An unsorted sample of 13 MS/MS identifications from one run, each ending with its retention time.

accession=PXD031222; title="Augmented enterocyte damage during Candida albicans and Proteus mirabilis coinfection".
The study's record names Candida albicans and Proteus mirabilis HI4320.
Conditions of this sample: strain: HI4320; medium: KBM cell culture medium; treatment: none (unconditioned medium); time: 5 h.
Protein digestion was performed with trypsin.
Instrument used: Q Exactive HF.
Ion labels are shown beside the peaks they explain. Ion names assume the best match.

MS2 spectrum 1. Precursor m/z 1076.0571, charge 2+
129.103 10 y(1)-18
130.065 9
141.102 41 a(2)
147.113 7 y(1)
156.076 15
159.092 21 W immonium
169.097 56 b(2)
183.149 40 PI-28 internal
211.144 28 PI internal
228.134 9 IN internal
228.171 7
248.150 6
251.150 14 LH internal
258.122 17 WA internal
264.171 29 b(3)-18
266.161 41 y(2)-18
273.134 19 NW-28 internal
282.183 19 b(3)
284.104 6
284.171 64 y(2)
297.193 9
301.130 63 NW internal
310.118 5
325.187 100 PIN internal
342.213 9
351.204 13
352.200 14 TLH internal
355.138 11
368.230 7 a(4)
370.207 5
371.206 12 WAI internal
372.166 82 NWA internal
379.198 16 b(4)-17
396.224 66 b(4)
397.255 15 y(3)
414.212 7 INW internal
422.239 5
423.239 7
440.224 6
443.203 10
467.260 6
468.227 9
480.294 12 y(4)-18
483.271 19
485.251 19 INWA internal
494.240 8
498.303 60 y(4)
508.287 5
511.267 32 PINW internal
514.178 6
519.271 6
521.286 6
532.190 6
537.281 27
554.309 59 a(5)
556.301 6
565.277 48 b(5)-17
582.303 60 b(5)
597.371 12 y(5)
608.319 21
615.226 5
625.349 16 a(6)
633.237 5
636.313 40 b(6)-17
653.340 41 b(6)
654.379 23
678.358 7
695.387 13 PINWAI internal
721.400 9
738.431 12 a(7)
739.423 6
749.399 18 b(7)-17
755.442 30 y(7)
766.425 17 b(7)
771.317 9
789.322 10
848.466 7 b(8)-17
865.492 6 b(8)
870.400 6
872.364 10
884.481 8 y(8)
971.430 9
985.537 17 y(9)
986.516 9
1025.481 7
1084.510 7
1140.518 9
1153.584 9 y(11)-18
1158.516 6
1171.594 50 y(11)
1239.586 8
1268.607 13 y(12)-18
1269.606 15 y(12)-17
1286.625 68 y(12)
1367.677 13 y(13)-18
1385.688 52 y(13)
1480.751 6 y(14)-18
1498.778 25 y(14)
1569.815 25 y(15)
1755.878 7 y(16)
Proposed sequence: APINWAIVN[+0.9840]GETETGVTLHK
Est. probability: 0.99
RT: 111.6 min

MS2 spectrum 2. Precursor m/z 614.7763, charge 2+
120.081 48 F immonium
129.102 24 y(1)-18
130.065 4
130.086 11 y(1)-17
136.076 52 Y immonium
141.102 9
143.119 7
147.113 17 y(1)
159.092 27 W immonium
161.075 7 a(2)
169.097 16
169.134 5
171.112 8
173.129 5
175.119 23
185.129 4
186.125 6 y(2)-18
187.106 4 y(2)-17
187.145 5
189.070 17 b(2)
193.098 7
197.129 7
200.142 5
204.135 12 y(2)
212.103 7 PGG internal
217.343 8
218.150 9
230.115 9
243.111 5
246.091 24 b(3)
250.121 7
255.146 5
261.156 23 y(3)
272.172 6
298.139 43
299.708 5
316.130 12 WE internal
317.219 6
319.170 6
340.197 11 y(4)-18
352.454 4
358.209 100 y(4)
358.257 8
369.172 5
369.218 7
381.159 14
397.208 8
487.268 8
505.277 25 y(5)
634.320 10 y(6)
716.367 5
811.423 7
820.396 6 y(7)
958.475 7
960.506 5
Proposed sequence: MGGYWEFPGGK
Est. probability: 0.99
RT: 87.8 min

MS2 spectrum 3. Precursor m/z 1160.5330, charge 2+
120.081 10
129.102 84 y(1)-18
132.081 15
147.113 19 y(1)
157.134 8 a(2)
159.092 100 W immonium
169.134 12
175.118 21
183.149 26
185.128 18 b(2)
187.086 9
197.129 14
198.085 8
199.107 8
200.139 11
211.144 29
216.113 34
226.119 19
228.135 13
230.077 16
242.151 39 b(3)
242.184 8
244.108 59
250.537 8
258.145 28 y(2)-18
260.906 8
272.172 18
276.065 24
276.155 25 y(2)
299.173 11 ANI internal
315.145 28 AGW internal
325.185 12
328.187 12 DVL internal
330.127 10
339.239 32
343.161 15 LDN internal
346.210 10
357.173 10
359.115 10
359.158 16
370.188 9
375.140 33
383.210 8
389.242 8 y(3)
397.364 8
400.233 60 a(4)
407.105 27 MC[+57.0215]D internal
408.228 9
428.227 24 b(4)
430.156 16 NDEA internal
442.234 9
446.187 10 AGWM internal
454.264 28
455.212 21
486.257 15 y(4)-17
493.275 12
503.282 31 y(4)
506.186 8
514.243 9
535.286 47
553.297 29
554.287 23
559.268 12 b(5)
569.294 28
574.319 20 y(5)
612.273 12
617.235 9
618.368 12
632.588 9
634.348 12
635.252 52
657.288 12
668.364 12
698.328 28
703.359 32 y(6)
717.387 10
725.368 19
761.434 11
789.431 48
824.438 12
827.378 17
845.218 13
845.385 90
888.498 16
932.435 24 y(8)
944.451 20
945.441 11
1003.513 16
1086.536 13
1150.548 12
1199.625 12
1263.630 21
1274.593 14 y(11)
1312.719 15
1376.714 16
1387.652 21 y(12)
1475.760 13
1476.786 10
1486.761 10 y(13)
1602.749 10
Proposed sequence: LAGWMC[+57.0215]DVLDNINDEANIEK
Est. probability: 0.99
RT: 160.1 min

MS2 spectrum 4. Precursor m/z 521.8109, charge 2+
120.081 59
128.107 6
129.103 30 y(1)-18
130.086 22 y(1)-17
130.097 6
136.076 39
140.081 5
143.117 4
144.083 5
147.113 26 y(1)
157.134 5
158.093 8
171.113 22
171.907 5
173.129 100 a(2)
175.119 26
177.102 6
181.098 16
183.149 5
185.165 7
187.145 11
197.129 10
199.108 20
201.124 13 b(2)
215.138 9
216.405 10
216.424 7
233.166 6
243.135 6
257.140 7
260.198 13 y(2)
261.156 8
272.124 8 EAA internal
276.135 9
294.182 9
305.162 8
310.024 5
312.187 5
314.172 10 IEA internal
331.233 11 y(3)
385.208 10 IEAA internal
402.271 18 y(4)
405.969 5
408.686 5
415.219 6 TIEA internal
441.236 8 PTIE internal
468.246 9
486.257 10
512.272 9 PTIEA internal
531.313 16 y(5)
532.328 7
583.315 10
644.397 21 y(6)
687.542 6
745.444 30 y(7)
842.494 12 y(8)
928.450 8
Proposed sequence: SLPTIEAALK
Est. probability: 0.99
RT: 73.8 min

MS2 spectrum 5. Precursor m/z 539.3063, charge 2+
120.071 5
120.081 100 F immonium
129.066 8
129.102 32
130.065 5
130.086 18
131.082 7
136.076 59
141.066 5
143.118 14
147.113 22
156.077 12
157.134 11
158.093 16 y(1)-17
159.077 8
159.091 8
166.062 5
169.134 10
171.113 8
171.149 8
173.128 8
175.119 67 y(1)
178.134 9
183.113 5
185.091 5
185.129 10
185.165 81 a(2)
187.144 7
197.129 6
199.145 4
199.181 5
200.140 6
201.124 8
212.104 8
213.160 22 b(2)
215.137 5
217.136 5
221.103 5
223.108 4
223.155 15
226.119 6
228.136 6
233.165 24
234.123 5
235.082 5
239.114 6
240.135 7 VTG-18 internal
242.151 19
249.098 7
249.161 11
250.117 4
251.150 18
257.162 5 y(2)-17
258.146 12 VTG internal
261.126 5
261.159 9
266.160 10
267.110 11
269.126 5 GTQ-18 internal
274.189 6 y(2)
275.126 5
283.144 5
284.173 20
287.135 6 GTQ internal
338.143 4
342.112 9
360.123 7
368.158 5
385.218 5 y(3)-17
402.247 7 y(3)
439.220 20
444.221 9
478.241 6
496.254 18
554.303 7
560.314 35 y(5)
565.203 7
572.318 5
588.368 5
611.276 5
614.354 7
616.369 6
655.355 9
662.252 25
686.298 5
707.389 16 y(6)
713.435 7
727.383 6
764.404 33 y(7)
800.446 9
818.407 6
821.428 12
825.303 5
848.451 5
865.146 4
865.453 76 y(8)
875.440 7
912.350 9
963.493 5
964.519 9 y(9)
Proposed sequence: LVTGFGTQVR
Est. probability: 0.99
RT: 46.2 min

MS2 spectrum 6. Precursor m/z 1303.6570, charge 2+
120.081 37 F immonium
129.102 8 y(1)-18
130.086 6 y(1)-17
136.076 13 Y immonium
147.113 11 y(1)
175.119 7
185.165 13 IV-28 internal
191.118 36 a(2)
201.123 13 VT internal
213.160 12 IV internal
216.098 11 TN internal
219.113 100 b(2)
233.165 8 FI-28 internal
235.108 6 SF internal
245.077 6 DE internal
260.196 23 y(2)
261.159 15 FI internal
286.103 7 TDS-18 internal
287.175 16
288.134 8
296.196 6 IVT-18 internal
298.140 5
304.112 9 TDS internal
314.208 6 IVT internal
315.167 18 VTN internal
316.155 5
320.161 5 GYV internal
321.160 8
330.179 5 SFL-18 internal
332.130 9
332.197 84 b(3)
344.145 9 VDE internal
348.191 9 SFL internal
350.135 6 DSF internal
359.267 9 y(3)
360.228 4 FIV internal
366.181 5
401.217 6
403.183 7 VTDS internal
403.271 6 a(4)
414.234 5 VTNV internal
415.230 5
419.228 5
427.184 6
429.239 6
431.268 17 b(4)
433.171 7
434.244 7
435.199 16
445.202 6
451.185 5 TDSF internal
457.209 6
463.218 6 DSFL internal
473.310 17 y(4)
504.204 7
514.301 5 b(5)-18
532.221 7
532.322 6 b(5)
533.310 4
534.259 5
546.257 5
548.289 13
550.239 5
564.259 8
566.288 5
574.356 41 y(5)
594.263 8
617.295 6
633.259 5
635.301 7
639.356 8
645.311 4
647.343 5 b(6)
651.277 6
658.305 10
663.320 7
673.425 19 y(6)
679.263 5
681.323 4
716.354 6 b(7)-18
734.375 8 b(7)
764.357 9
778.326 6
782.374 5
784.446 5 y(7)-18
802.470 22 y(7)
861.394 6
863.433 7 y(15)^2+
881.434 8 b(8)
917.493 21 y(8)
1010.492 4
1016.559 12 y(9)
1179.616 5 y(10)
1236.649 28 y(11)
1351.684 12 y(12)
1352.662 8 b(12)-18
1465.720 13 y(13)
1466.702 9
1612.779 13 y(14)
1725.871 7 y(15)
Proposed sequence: AFIVTDSFLFNN[+0.9840]GYVDEVTNVLK
Est. probability: 0.98
RT: 174.5 min

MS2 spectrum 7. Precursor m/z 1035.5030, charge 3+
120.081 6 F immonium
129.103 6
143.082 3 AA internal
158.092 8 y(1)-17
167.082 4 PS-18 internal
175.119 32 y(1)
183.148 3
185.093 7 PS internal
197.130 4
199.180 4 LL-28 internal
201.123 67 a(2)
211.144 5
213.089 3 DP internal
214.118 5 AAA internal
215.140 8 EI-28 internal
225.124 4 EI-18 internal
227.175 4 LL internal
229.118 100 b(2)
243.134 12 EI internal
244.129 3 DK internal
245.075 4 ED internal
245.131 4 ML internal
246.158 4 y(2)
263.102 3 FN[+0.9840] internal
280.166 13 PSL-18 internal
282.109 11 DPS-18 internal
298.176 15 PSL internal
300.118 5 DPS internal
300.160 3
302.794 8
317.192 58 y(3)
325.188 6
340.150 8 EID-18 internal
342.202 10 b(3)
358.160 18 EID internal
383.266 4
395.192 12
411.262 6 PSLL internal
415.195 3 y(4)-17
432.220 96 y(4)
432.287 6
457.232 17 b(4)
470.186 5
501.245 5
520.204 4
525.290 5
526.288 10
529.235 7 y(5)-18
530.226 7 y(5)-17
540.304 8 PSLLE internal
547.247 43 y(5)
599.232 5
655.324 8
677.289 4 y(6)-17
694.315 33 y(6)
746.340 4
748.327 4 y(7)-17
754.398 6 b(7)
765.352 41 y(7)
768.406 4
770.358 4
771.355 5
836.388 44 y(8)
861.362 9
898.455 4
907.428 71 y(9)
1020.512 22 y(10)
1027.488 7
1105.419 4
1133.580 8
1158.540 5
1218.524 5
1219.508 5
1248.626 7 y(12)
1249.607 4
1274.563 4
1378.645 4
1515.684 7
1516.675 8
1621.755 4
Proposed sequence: VEIDPSLLEDDKEMLEDLIAAAFN[+0.9840]DAAR
Est. probability: 0.99
RT: 187.6 min

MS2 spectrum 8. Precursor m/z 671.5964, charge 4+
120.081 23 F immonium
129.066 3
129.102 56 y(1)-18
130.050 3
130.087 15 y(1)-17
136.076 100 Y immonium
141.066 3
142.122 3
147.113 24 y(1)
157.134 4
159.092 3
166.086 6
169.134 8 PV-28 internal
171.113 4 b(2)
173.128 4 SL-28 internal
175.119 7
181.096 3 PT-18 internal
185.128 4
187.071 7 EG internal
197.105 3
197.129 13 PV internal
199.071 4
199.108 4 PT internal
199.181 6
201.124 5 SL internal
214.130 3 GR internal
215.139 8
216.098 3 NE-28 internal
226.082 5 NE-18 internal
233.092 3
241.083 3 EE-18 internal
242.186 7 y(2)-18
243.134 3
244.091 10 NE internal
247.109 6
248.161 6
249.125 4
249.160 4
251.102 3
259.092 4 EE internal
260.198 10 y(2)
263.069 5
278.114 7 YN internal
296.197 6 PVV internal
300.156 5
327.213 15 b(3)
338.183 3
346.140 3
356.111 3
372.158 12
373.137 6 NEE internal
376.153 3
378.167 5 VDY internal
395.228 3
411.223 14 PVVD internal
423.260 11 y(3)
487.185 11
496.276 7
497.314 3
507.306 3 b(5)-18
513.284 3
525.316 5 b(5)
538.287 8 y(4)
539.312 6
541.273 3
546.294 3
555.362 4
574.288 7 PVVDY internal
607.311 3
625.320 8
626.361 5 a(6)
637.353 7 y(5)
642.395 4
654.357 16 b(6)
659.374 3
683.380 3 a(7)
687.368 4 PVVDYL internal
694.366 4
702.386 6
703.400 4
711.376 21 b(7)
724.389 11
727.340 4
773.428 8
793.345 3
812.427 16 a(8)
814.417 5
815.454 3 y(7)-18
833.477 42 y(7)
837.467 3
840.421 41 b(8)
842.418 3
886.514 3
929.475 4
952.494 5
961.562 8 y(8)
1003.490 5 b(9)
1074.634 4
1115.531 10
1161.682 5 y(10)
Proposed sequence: LGRPTEGEYNEEFSLKPVVDYLK
Est. probability: 0.99
RT: 135.3 min

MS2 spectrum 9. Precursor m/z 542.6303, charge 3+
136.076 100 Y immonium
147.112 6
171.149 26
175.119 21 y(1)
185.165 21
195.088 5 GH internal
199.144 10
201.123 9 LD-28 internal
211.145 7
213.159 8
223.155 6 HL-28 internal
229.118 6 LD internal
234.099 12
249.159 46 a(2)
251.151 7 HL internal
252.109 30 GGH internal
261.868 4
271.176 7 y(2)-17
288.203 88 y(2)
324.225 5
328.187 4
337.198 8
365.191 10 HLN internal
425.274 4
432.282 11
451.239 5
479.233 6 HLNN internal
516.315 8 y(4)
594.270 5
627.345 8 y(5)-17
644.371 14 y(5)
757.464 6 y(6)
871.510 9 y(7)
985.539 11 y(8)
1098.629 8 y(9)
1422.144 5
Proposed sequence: YIGGHLNNLQLDLR
Est. probability: 0.99
RT: 83.5 min

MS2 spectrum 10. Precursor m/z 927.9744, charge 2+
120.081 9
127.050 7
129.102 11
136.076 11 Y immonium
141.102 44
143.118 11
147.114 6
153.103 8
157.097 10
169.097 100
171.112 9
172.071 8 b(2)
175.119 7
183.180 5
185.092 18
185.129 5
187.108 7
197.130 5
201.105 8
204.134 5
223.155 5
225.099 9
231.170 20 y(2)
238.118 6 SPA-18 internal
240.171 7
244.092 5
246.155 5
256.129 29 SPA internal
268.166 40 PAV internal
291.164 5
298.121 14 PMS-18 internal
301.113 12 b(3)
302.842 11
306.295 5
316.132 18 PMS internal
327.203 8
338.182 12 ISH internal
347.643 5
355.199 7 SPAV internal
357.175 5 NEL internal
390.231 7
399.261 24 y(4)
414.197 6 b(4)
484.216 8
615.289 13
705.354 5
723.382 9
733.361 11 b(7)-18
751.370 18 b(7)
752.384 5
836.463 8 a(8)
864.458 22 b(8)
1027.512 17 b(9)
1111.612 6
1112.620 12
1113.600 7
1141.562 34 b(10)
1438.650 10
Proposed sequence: GNELISHLYNPMSPAVL
Est. probability: 0.99
RT: 152.6 min

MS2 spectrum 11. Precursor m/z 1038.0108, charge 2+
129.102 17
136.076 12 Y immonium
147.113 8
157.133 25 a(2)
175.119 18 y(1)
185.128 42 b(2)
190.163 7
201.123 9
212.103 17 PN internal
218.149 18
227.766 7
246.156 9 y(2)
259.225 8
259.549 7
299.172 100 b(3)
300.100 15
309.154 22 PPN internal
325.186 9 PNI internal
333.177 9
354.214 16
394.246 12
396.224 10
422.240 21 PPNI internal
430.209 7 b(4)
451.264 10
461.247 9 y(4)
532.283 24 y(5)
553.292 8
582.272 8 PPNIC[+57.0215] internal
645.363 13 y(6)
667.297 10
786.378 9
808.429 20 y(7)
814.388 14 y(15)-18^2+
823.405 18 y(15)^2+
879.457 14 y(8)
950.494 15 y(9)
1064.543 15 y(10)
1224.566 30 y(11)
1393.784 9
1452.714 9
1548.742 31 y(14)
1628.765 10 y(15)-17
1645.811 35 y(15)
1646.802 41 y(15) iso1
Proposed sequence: LANMPPNIC[+57.0215]NAAYLASQAR
Est. probability: 0.99
RT: 120.3 min

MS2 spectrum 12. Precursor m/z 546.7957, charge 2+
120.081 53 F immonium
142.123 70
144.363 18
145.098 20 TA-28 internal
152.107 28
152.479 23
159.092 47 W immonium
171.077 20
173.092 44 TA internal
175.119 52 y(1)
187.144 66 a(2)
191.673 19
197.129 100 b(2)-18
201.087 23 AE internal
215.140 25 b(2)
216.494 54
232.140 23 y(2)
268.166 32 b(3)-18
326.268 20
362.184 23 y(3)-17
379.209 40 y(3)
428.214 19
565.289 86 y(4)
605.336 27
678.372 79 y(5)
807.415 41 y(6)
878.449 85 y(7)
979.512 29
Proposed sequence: LTAEIWFGR
Est. probability: 0.99
RT: 107.1 min

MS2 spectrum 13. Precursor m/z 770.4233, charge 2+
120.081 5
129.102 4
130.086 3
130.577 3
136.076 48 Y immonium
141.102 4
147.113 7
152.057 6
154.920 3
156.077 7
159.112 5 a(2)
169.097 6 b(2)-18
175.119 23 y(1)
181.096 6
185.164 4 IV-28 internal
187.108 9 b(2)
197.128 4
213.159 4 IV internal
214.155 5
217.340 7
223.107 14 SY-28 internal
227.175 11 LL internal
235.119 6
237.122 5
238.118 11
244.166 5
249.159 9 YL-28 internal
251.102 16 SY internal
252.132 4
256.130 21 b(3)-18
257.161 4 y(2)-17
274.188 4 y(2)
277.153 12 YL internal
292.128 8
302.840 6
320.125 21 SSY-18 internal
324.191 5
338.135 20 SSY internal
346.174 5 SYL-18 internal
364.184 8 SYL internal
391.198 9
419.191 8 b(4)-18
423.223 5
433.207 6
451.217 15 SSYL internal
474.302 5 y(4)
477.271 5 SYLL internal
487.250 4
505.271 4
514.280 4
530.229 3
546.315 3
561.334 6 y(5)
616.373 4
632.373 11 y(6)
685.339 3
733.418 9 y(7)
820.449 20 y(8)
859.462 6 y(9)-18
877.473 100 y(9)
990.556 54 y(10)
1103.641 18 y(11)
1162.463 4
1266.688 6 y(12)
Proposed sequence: VSSYLLGSTASSIVR
Est. probability: 0.99
RT: 92.0 min